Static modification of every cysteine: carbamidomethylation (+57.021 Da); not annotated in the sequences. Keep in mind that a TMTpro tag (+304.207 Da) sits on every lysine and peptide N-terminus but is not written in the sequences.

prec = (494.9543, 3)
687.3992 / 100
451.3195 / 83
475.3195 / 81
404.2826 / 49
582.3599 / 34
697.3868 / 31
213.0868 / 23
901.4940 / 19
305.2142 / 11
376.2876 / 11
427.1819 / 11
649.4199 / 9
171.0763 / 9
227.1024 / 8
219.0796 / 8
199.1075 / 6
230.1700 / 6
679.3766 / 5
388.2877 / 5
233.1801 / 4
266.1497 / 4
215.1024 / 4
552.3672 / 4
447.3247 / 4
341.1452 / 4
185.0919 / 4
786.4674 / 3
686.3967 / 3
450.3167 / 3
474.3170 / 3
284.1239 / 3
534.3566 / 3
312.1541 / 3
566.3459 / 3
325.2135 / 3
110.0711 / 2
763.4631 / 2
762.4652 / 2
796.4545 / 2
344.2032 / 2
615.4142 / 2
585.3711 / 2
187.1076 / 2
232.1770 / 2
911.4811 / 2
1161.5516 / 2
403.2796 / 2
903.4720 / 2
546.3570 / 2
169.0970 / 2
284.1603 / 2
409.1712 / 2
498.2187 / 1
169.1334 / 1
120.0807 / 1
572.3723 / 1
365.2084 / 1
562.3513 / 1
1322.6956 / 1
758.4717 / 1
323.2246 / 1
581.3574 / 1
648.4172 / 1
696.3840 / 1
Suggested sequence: VAPDVDMK 0.99
Elemental formula: C53[13C]14H113N11[15N]4O19S; Calculated monoisotopic mass: 1481.8409 Da; Mass error: +0.1 ppm; Explained intensity: 80%; Cleavages seen: 7 of 7; Precursor neutral mass: 1481.841 Da; Residues the ladder does not order: none
Fragment assignments: 169.0970: AP internal, 185.0919: PD-CO internal, 187.1076: DV-CO internal, 213.0868: PD internal, 215.1024: DV internal, 284.1239: APD internal, 305.2142: cleaved tag, 312.1541: PDV internal, 376.2876: a1, 404.2826: b1, 427.1819: PDVD internal, 447.3247: a2, 451.3195: y1, 475.3195: b2, 572.3723: b3, 582.3599: y2, 679.3766: y3-H2O, 687.3992: b4, 697.3868: y3, 758.4717: a5, 786.4674: b5, 796.4545: y4, 901.4940: b6, 911.4811: y5

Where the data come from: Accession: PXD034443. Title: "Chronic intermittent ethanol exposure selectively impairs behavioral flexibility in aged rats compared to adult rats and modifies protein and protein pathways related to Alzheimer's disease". Sampled organism(s): Rattus norvegicus. Sample details: material: hippocampus; time: aged (70 weeks old at start); tmt mix: ethanol gavage and water gavage rats; fraction: 24. Protease for the digest: trypsin. The mass spectrometer was Q Exactive HF.